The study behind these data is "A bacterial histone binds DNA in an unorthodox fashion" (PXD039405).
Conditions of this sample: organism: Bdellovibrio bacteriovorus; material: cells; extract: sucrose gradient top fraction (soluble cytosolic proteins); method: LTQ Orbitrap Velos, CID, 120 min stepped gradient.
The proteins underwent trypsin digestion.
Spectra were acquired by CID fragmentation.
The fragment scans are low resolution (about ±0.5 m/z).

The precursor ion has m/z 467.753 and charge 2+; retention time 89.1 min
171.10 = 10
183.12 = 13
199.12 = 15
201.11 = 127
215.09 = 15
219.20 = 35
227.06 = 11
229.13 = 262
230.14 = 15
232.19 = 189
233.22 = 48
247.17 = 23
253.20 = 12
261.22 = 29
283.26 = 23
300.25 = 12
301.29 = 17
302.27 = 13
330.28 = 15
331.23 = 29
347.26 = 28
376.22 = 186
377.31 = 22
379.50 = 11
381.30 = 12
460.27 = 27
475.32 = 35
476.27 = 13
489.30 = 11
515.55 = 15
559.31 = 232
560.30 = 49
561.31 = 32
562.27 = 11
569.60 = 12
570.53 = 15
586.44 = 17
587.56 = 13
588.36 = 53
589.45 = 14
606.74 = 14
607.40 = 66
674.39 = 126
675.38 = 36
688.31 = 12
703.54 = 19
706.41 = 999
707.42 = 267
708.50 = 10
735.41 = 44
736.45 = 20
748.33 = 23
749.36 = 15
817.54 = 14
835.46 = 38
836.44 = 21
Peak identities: a(2) (201.11), b(2) (229.13), y(2) (232.19), y(3) (347.26), b(3) (376.22), b(3) M+1 (377.31), y(4) (460.27), b(4) (475.32), b(4) M+1 (476.27), y(5) (559.31), y(5) M+1 (560.30), b(5) (588.36), b(5) M+1 (589.45), y(6) (706.41), y(6) M+1 (707.42), y(7) (835.46), y(7) M+1 (836.44)
Candidates: {"VEFVLDGR": "99%"}
Modifications: none
Explained intensity: 74%
Backbone bonds with an ion: 6 of 7
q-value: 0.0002
Protein match: Type 2 DNA topoisomerase 6 subunit B (top6B, Q6MJB6)
Protein positions: 173-180
Protein's organism: Bdellovibrio bacteriovorus
Precursor neutral mass: 933.491 Da
Order not fixed by the main ion series: G7-R8